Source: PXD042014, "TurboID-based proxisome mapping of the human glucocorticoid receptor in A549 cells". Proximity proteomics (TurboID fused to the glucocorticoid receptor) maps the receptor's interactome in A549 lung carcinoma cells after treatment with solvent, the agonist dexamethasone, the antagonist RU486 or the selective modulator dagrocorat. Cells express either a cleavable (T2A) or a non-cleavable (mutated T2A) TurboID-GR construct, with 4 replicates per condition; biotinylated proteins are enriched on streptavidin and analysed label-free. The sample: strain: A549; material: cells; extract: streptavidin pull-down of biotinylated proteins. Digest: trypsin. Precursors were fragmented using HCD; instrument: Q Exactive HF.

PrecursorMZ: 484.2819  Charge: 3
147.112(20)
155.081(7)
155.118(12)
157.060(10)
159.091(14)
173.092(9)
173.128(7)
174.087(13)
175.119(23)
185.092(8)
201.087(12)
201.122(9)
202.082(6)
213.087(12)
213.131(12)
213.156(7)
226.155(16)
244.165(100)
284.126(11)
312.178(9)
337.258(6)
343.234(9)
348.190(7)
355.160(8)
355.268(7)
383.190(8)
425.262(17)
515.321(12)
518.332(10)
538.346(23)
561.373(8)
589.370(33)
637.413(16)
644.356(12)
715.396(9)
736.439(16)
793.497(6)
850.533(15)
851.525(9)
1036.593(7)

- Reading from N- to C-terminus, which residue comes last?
  Lysine, symbol K.

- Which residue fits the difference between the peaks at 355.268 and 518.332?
  Difference 163.064, in line with tyrosine (Y) (residue mass 163.063).

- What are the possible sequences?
  KLLYAFAEATVPK (confidence 0.99)

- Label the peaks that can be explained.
  147.11  y1
155.08  int AT-H2O
173.09  int AT
173.13  int TV-CO
201.09  int AE
201.12  int TV
226.16  y2-H2O
244.17  y2
337.26  b3-H2O
343.23  y3
348.19  int LYA
355.27  b3
515.32  y5
518.33  b4
561.37  a5
589.37  b5
644.36  y6
715.40  y7
736.44  b6

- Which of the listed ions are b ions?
  b3, b4, b5 and b6.

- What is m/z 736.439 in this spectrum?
  At m/z 736.439 the ion is b6, which denotes the first 6 residues (KLLYAF), charge 1+.